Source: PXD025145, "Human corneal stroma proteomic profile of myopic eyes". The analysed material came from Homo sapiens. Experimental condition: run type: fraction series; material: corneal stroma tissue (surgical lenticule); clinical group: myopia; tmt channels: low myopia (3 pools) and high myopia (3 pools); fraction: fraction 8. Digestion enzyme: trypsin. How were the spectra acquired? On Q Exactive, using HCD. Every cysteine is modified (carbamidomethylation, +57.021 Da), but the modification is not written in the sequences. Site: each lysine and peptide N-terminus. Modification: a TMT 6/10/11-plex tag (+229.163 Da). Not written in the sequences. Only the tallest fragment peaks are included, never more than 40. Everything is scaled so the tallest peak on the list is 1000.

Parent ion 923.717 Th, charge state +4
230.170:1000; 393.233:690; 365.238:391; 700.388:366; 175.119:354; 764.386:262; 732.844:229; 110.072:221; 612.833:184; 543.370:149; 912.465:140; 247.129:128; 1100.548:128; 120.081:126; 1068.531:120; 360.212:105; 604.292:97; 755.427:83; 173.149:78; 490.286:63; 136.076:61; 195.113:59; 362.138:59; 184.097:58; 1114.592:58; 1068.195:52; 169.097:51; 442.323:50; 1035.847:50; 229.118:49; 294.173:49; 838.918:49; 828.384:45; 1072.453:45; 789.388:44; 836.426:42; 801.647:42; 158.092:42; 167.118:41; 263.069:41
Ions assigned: 175.12 y(1), 700.39 y(6), 912.47 y(8), 612.83 y(11)(2+), 764.39 y(14)(2+), 1114.59 y(20)(2+), 1035.85 y(29)(3+), 1068.20 y(30)(3+), 1100.55 y(31)(3+), 393.23 b(1), 490.29 b(2), 755.43 b(5), 158.09 y(1)-NH3, 365.24 a(1), 167.12 int. PP-CO, 169.10 int. PA, 195.11 int. PP, 229.12 int. VE, 110.07 Imm-H, 120.08 Imm-F, 136.08 Imm-Y, 230.17 tag ion, 1068.53 y(30)(3+) iso1
Peptide: YPPPAVESDAADIVFLIDSSEGVRPDGFAHIR + a sodium ion in place of a proton (+21.982 Da) (site open) [low, 40%]; other [low, 60%]